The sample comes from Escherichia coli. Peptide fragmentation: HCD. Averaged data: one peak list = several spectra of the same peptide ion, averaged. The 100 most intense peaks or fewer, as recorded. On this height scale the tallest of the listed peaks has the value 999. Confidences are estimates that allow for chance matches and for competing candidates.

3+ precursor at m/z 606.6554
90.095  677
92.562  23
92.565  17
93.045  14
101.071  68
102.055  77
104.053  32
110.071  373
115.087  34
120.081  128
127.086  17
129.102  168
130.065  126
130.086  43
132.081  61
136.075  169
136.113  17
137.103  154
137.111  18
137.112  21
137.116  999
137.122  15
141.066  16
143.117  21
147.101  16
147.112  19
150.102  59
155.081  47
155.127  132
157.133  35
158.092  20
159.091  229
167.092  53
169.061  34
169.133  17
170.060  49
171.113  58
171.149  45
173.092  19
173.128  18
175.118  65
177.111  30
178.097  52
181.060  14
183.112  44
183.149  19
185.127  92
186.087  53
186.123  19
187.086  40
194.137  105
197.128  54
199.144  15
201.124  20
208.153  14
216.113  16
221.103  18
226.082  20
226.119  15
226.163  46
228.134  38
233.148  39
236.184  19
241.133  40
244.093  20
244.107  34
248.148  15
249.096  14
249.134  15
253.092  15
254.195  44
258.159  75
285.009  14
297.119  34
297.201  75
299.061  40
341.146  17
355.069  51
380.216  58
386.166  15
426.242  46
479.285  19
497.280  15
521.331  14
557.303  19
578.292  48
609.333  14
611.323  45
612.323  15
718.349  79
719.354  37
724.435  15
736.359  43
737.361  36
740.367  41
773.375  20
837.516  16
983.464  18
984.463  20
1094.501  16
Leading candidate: GK(+8.01)WVKVEGWENAEAAK(+8.01), highly likely
Elemental formula: C70[13C]12H124N18[15N]4O24
Matched intensity: 33%
Bonds covered: 11 of 15
From protein: Inorganic pyrophosphatase (ppa, P0A7A9)
Order not shown by the fragments: G1-K2, K5-E7, G8-W9
Annotated peaks:
155.127  y(1) +K(+8.01)
226.163  y(2) +A
297.201  y(3) +A
426.242  y(4) +E
497.280  y(5) +A
611.323  y(6) +N
740.367  y(7) +E
983.464  y(9) +GW
194.137  b(2) +GK(+8.01)
380.216  b(3) +W
479.285  b(4) +V
137.116  y(1)-H2O
208.153  y(2)-H2O
1094.501  y(10)-H2O
177.111  b(2)-NH3
102.055  immonium E
159.091  immonium W
612.323  y(6) iso1
984.463  y(9) iso1